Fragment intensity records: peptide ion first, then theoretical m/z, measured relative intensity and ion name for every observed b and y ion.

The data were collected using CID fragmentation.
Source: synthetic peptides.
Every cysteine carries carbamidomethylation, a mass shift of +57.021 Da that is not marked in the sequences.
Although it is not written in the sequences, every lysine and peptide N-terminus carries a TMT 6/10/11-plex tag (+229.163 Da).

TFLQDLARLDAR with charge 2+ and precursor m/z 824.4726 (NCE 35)
peak 1473.826 4 = b11+
peak 1402.789 100 = b10+
peak 1287.762 2 = b9+
peak 1174.678 2 = b8+
peak 1018.577 2 = b7+
peak 947.540 1 = b6+
peak 929.516 2 = y8+
peak 834.456 26 = b5+
peak 814.489 22 = y7+
peak 737.417 11 = b11++
peak 719.429 4 = b4+
peak 701.898 13 = b10++
peak 659.367 3 = y11++
peak 644.385 2 = b9++
peak 630.368 1 = y5+
peak 591.370 3 = b3+
peak 587.843 1 = b8++
peak 478.286 2 = b2+
peak 474.267 3 = y4+
peak 331.218 2 = b1+
peak 246.156 22 = y2+

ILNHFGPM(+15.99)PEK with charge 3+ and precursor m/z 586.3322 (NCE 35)
peak 911.530 18 = b6+
peak 903.481 12 = y6+
peak 854.509 26 = b5+
peak 846.459 6 = y5+
peak 749.406 4 = y4+
peak 707.440 54 = b4+
peak 691.360 4 = b10++
peak 602.371 100 = y3+
peak 578.313 26 = b8++
peak 570.381 26 = b3+
peak 525.778 48 = y7++
peak 505.318 10 = y2+
peak 504.795 4 = b7++
peak 456.338 30 = b2+
peak 452.244 20 = y6++
peak 427.758 6 = b5++
peak 423.733 34 = y5++
peak 376.276 14 = y1+
peak 375.207 4 = y4++
peak 354.224 22 = b4++
peak 343.254 4 = b1+
peak 301.689 10 = y3++

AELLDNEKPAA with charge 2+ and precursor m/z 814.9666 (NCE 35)
peak 1371.788 6 = b8+
peak 1328.726 7 = y10+
peak 1199.683 14 = y9+
peak 1086.599 17 = y8+
peak 1014.531 30 = b7+
peak 973.515 21 = y7+
peak 885.488 8 = b6+
peak 858.488 59 = y6+
peak 771.445 84 = b5+
peak 770.443 47 = b10++
peak 744.445 6 = y5+
peak 734.924 7 = b9++
peak 686.398 100 = b8++
peak 664.867 1 = y10++
peak 656.418 17 = b4+
peak 615.403 29 = y4+
peak 543.334 22 = b3+
peak 487.261 1 = y7++
peak 430.250 23 = b2+
peak 429.748 2 = y6++
peak 301.207 6 = b1+
peak 258.145 2 = y3+

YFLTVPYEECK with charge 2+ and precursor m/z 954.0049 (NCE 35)
peak 1531.734 2 = b10+
peak 1514.776 10 = y10+
peak 1371.703 4 = b9+
peak 1367.708 8 = y9+
peak 1254.624 17 = y8+
peak 1242.661 3 = b8+
peak 1153.576 12 = y7+
peak 1113.618 1 = b7+
peak 1054.508 100 = y6+
peak 853.502 45 = b5+
peak 794.392 2 = y4+
peak 754.434 31 = b4+
peak 665.349 7 = y3+
peak 653.386 16 = b3+
peak 540.302 13 = b2+
peak 536.306 5 = y2+
peak 393.234 9 = b1+
peak 376.276 4 = y1+

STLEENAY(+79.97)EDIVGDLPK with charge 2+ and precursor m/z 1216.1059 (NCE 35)
peak 1958.883 39 = b15+
peak 1900.878 2 = y14+
peak 1845.799 98 = b14+
peak 1771.835 5 = y13+
peak 1730.772 9 = b13+
peak 1673.751 50 = b12+
peak 1642.793 15 = y12+
peak 1574.682 22 = b11+
peak 1528.750 8 = y11+
peak 1461.598 52 = b10+
peak 1457.713 10 = y10+
peak 1346.571 20 = b9+
peak 1217.529 2 = b8+
peak 1085.640 28 = y8+
peak 1058.008 7 = y16++
peak 1007.485 2 = y15++
peak 974.499 23 = b7+
peak 970.613 63 = y7+
peak 950.943 2 = y14++
peak 903.462 22 = b6+
peak 886.421 8 = y13++
peak 857.529 31 = y6+
peak 821.900 2 = y12++
peak 789.419 26 = b5+
peak 758.461 47 = y5+
peak 701.440 10 = y4+
peak 660.377 26 = b4+
peak 586.413 100 = y3+
peak 543.324 1 = y8++
peak 531.334 9 = b3+
peak 473.328 70 = y2+
peak 418.250 8 = b2+
peak 376.276 29 = y1+

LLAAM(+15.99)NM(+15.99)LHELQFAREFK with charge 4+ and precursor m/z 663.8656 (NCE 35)
peak 823.964 46 = y11++
peak 767.422 100 = y10++
peak 749.902 8 = b11++
peak 745.448 8 = b5+
peak 698.893 62 = y9++
peak 652.387 8 = y3+
peak 636.672 8 = y13+++
peak 634.372 38 = y8++
peak 628.838 15 = b9++
peak 598.413 23 = b4+
peak 577.830 8 = y7++
peak 549.645 8 = y11+++
peak 527.375 8 = b3+
peak 511.951 38 = y10+++
peak 376.276 8 = y1+

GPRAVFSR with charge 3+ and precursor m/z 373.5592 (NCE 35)
peak 579.325 54 = y5+
peak 508.288 42 = y4+
peak 472.779 83 = b7++
peak 429.263 54 = b6++
peak 416.743 14 = y7++
peak 409.219 100 = y3+
peak 384.244 6 = b2+
peak 368.217 6 = y6++
peak 355.729 65 = b5++
peak 306.195 12 = b4++
peak 287.192 29 = b1+
peak 270.676 92 = b3++
peak 262.151 23 = y2+
peak 254.648 5 = y4++
peak 205.113 5 = y3++
peak 175.119 35 = y1+
peak 131.579 11 = y2++

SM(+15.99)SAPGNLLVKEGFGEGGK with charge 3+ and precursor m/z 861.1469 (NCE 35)
peak 1215.661 40 = b10+
peak 1103.583 20 = b18++
peak 1046.561 40 = b16++
peak 1009.515 20 = y8+
peak 982.040 40 = b15++
peak 980.567 100 = y15++
peak 953.529 20 = b14++
peak 880.473 60 = y7+
peak 846.508 60 = y12++
peak 823.451 20 = y6+
peak 786.963 20 = b11++
peak 733.424 20 = y10++
peak 676.383 20 = y5+
peak 490.319 40 = y3+
peak 376.276 40 = y1+

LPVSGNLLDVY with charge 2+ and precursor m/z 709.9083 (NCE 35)
peak 1138.667 67 = b9+
peak 1076.562 42 = y10+
peak 1023.640 33 = b8+
peak 910.556 25 = b7+
peak 880.441 33 = y8+
peak 797.472 17 = b6+
peak 539.375 100 = b3+
peak 396.177 8 = y3+
peak 343.254 58 = b1+
peak 281.150 8 = y2+

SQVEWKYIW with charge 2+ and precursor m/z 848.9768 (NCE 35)
peak 1380.751 2 = y8+
peak 1379.772 1 = b7+
peak 1252.693 5 = y7+
peak 1216.709 1 = b6+
peak 1153.624 9 = y6+
peak 1024.582 14 = y5+
peak 859.451 4 = b5+
peak 838.502 4 = y4+
peak 746.932 100 = b8++
peak 690.879 70 = y8++
peak 673.372 19 = b4+
peak 608.858 38 = b6++
peak 544.329 8 = b3+
peak 445.261 7 = b2+
peak 317.202 3 = b1+